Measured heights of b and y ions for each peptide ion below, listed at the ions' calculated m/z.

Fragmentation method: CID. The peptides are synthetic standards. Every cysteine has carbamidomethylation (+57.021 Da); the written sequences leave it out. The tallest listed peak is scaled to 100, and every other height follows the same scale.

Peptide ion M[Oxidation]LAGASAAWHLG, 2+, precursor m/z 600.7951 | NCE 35
productMz: 189.123, ab: 2, ann: y2; productMz: 261.127, ab: 39, ann: b2; productMz: 326.182, ab: 20, ann: y3; productMz: 327.672, ab: 3, ann: y6^2; productMz: 332.164, ab: 32, ann: b3; productMz: 371.188, ab: 3, ann: y7^2; productMz: 389.185, ab: 6, ann: b4; productMz: 406.706, ab: 1, ann: y8^2; productMz: 435.217, ab: 2, ann: y9^2; productMz: 460.222, ab: 18, ann: b5;
productMz: 470.735, ab: 14, ann: y10^2; productMz: 506.737, ab: 33, ann: b10^2; productMz: 512.262, ab: 32, ann: y4; productMz: 527.277, ab: 24, ann: y11^2; productMz: 547.254, ab: 18, ann: b6; productMz: 563.279, ab: 93, ann: b11^2; productMz: 583.299, ab: 74, ann: y5; productMz: 618.292, ab: 9, ann: b7; productMz: 654.336, ab: 24, ann: y6; productMz: 689.329, ab: 14, ann: b8;
productMz: 741.368, ab: 53, ann: y7; productMz: 812.405, ab: 20, ann: y8; productMz: 869.426, ab: 100, ann: y9; productMz: 875.408, ab: 14, ann: b9; productMz: 940.464, ab: 68, ann: y10; productMz: 1012.467, ab: 10, ann: b10; productMz: 1053.548, ab: 6, ann: y11

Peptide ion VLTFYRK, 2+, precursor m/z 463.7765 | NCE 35
productMz: 213.160, ab: 16, ann: b2; productMz: 303.214, ab: 2, ann: y2; productMz: 314.207, ab: 6, ann: b3; productMz: 357.700, ab: 51, ann: y5^2; productMz: 390.724, ab: 2, ann: b6^2; productMz: 414.242, ab: 24, ann: y6^2; productMz: 466.277, ab: 2, ann: y3; productMz: 613.346, ab: 23, ann: y4; productMz: 714.393, ab: 100, ann: y5; productMz: 780.440, ab: 6, ann: b6;
productMz: 827.477, ab: 3, ann: y6

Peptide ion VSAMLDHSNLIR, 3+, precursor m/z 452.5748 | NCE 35
productMz: 187.108, ab: 7, ann: b2; productMz: 370.214, ab: 1, ann: y6^2; productMz: 427.728, ab: 3, ann: y7^2; productMz: 484.270, ab: 6, ann: y8^2; productMz: 549.790, ab: 8, ann: y9^2; productMz: 585.308, ab: 100, ann: y10^2; productMz: 628.824, ab: 62, ann: y11^2

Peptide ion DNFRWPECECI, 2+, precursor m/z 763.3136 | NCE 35
productMz: 230.077, ab: 1, ann: b2; productMz: 292.133, ab: 12, ann: y2; productMz: 360.167, ab: 1, ann: b5^2; productMz: 377.146, ab: 2, ann: b3; productMz: 421.175, ab: 4, ann: y3; productMz: 533.247, ab: 47, ann: b4; productMz: 553.230, ab: 1, ann: b8^2; productMz: 575.244, ab: 1, ann: y8^2; productMz: 581.206, ab: 17, ann: y4; productMz: 617.751, ab: 7, ann: b9^2;
productMz: 648.779, ab: 15, ann: y9^2; productMz: 697.766, ab: 100, ann: b10^2; productMz: 705.800, ab: 5, ann: y10^2; productMz: 710.248, ab: 6, ann: y5; productMz: 719.326, ab: 100, ann: b5; productMz: 807.301, ab: 91, ann: y6; productMz: 816.379, ab: 5, ann: b6; productMz: 945.421, ab: 32, ann: b7; productMz: 993.380, ab: 46, ann: y7; productMz: 1105.452, ab: 19, ann: b8;
productMz: 1149.482, ab: 11, ann: y8; productMz: 1234.495, ab: 30, ann: b9; productMz: 1296.550, ab: 2, ann: y9; productMz: 1394.525, ab: 1, ann: b10

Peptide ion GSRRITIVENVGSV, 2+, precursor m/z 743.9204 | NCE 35
productMz: 301.162, ab: 5, ann: b3; productMz: 442.277, ab: 24, ann: b8^2; productMz: 457.263, ab: 19, ann: b4; productMz: 506.799, ab: 100, ann: b9^2; productMz: 563.820, ab: 57, ann: b10^2; productMz: 570.347, ab: 24, ann: b5; productMz: 604.294, ab: 10, ann: y6; productMz: 613.354, ab: 24, ann: b11^2; productMz: 641.865, ab: 38, ann: b12^2; productMz: 671.395, ab: 24, ann: b6;
productMz: 685.381, ab: 90, ann: b13^2; productMz: 703.362, ab: 10, ann: y7; productMz: 715.410, ab: 10, ann: y13^2; productMz: 883.547, ab: 10, ann: b8; productMz: 1012.590, ab: 10, ann: b9; productMz: 1186.679, ab: 10, ann: y11

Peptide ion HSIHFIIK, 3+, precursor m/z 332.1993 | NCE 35
productMz: 130.602, ab: 4, ann: y2^2; productMz: 147.113, ab: 26, ann: y1; productMz: 187.144, ab: 4, ann: y3^2; productMz: 225.098, ab: 17, ann: b2; productMz: 238.124, ab: 100, ann: b4^2; productMz: 260.197, ab: 67, ann: y2; productMz: 311.658, ab: 72, ann: b5^2; productMz: 338.182, ab: 29, ann: b3; productMz: 368.200, ab: 77, ann: b6^2; productMz: 373.281, ab: 48, ann: y3;
productMz: 385.750, ab: 15, ann: y6^2; productMz: 424.742, ab: 63, ann: b7^2; productMz: 429.266, ab: 44, ann: y7^2; productMz: 475.241, ab: 57, ann: b4; productMz: 520.349, ab: 69, ann: y4; productMz: 622.310, ab: 13, ann: b5; productMz: 657.408, ab: 3, ann: y5; productMz: 735.394, ab: 3, ann: b6

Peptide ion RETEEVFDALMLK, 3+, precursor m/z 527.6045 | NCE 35
productMz: 260.197, ab: 5, ann: y2; productMz: 288.183, ab: 1, ann: y5^2; productMz: 323.146, ab: 4, ann: b5^2; productMz: 345.696, ab: 2, ann: y6^2; productMz: 372.680, ab: 21, ann: b6^2; productMz: 387.199, ab: 2, ann: b3; productMz: 391.237, ab: 14, ann: y3; productMz: 419.231, ab: 61, ann: y7^2; productMz: 446.214, ab: 28, ann: b7^2; productMz: 468.765, ab: 8, ann: y8^2;
productMz: 503.727, ab: 10, ann: b8^2; productMz: 504.321, ab: 18, ann: y4; productMz: 516.241, ab: 11, ann: b4; productMz: 539.246, ab: 10, ann: b9^2; productMz: 575.359, ab: 13, ann: y5; productMz: 595.788, ab: 25, ann: b10^2; productMz: 645.284, ab: 44, ann: b5; productMz: 648.331, ab: 2, ann: y11^2; productMz: 661.308, ab: 100, ann: b11^2; productMz: 690.385, ab: 47, ann: y6;
productMz: 712.853, ab: 3, ann: y12^2; productMz: 717.850, ab: 23, ann: b12^2; productMz: 744.352, ab: 52, ann: b6; productMz: 837.454, ab: 42, ann: y7; productMz: 891.421, ab: 1, ann: b7; productMz: 936.522, ab: 3, ann: y8; productMz: 1077.485, ab: 2, ann: b9